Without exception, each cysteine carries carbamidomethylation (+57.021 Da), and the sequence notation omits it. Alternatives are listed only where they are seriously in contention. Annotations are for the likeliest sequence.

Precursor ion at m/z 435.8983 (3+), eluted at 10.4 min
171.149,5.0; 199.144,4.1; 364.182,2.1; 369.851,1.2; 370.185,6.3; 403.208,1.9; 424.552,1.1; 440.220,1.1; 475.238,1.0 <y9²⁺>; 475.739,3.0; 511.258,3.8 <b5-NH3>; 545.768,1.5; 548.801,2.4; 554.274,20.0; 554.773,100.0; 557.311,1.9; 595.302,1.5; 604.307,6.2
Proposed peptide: KEVNGTSSIWGK [60%]; alternatively something unlisted [40%]
Measured neutral mass: 1304.673 Da

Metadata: The biological material was derived from Staphylococcus aureus. The sample: strain: USA300 JE2; material: cells; medium: tryptic soy agar with 100 mM MgCl2; time: 24 h growth; extract: streptavidin enrichment of probe-labelled proteins. The enzyme used for digestion was trypsin. The fragmentation method was CID, and the measurements were made on LTQ Orbitrap.